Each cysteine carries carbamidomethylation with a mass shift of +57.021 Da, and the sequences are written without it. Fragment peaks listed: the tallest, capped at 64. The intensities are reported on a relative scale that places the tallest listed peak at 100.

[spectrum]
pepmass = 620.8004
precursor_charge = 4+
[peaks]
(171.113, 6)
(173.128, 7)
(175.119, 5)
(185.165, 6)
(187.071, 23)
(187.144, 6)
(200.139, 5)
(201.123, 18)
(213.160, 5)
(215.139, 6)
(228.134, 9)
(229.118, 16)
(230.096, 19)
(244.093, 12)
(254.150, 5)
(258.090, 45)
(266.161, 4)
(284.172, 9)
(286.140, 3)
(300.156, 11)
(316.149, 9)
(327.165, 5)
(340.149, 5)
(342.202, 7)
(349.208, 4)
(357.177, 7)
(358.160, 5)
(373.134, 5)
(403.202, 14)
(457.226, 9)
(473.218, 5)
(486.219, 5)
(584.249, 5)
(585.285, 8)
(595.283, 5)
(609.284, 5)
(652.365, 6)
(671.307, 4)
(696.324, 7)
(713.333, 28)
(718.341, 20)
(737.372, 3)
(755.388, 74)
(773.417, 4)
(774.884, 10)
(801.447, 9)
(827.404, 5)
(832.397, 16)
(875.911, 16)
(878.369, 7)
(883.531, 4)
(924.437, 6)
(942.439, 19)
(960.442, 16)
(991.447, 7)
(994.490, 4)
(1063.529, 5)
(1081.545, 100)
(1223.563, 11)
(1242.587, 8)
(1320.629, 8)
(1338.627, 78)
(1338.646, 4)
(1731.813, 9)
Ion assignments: 284.17 is y2; 755.39 is y6; 1081.55 is y9; 1338.63 is y11; 713.33 is y12²⁺; 187.07 is b2; 244.09 is b3; 373.13 is b4; 486.22 is b5; 585.29 is b6; 942.44 is b9; 266.16 is y2-H2O; 737.37 is y6-H2O; 1063.53 is y9-H2O; 1223.56 is y10-H2O; 696.32 is b7-H2O; 924.44 is b9-H2O; 173.13 is internal IS-CO; 185.17 is internal IV-CO; 187.14 is internal TL-CO; 201.12 is internal IS; 213.16 is internal IV; 215.14 is internal TL; 229.12 is internal VE; 230.10 is internal PC-CO; 258.09 is internal PC; 300.16 is internal GEI; 316.15 is internal DIS; 327.17 is internal PTQ; 340.15 is internal ELD-H2O; 342.20 is internal EIV; 358.16 is internal ELD; 457.23 is internal VELD; 584.25 is internal PCPTQ; 609.28 is internal PCTLH
Possible sequences: {"GEGEIVELDISPCPTQPCTLHK": "99%"}
PTMs: only the fixed ones | Chemical formula: C105H170N28O37S2 | Calculated mass: 2479.1723 Da | Precursor error: +0.1 ppm | Matched intensity: 72% | Bonds covered: 11 of 21 | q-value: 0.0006 | Measured neutral mass: 2479.172 Da

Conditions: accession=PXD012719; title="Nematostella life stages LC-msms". Source species: Nematostella vectensis. Protease for the digest: trypsin. The peptides were measured on Q Exactive. The software merged each recognised isotope cluster into one peak at charge 1.